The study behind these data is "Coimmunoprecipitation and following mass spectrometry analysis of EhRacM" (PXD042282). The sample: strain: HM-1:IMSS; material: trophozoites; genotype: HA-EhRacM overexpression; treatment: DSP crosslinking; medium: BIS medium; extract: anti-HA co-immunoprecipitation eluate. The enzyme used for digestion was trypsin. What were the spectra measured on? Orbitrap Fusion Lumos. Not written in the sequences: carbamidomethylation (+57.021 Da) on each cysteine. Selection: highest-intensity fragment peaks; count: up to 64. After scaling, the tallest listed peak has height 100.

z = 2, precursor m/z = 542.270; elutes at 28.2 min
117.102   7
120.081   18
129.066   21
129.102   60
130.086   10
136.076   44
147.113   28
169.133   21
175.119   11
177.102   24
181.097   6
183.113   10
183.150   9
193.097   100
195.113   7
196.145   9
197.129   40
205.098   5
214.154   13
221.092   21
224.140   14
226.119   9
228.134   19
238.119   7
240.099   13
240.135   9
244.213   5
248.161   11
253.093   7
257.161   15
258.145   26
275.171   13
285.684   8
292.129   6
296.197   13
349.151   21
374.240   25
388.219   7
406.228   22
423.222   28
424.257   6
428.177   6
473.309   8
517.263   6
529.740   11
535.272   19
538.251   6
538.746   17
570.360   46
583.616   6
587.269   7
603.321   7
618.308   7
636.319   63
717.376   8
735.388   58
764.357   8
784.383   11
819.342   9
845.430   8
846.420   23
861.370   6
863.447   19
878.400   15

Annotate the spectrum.
147.113 -> y1+ +K, 248.161 -> y2+ +T, 406.228 -> y4+ +GT, 535.272 -> y5+ +E, 636.319 -> y6+ +T, 735.388 -> y7+ +V, 863.447 -> y8+ +Q, 221.092 -> b2+ +GY, 349.151 -> b3+ +Q, 129.102 -> y1-H2O+, 130.086 -> y1-NH3+, 388.219 -> y4-H2O+, 517.263 -> y5-H2O+, 618.308 -> y6-H2O+, 717.376 -> y7-H2O+, 845.430 -> y8-H2O+, 846.420 -> y8-NH3+, 423.222 -> y8-H2O++, 193.097 -> a2+, 228.134 -> internal QV, 292.129 -> internal YQ, 136.076 -> imm(Y)

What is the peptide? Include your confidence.
GYQVTEGTTK (prob. 99%)